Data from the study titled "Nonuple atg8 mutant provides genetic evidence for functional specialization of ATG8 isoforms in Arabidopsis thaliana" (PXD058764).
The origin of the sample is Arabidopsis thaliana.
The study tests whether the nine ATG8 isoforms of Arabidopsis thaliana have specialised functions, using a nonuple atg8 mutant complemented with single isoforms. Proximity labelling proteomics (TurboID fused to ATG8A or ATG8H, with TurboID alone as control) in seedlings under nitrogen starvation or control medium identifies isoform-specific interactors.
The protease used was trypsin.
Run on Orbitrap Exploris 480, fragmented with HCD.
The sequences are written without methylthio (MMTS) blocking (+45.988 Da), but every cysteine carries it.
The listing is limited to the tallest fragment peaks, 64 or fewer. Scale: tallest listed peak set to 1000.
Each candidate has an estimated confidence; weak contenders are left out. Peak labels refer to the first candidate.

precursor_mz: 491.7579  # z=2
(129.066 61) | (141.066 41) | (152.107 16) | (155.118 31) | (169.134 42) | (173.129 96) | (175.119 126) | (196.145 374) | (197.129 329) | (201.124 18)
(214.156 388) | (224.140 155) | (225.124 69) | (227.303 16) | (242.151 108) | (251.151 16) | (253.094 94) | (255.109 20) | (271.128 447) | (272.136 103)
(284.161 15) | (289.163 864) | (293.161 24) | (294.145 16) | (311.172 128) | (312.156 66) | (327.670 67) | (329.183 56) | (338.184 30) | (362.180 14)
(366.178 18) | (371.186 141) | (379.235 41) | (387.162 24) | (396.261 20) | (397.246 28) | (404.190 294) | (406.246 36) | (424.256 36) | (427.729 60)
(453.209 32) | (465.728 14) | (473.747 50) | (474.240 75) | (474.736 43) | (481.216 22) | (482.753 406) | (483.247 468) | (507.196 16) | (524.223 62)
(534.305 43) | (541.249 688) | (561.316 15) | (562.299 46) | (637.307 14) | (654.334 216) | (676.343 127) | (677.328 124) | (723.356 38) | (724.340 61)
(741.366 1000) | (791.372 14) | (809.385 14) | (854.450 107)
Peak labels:
mz,ion
175.119,y1 +R
289.163,y2 +N
404.190,y3 +D
541.249,y4 +H
271.128,y4^2
654.334,y5 +I
327.670,y5^2
741.366,y6 +S
371.186,y6^2
854.450,y7 +L
427.729,y7^2
242.151,b2 +QL
329.183,b3 +S
272.136,y2-17
387.162,y3-17
524.223,y4-17
637.307,y5-17
723.356,y6-18
724.340,y6-17
362.180,y6-18^2
224.140,b2-18
225.124,b2-17
311.172,b3-18
312.156,b3-17
424.256,b4-18
561.316,b5-18
562.299,b5-17
676.343,b6-18
677.328,b6-17
791.372,b7-17
214.156,a2
482.753,precursor-18^2
483.247,precursor-17^2
173.129,LS-28 internal
201.124,LS internal
251.151,IH internal
253.094,HD internal
338.184,SIH internal
366.178,IHD internal
453.209,SIHD internal
Putative IDs: {"QLSIHDNR": "99%"}
Modifications: none; Chemical formula: C40H67N15O14; Theoretical neutral mass: 981.4992 Da; Precursor error: +2.1 ppm; Explained intensity: 83%; Backbone bonds with an ion: 7 of 7; Precursor neutral mass: 981.501 Da; Order taken from the database: none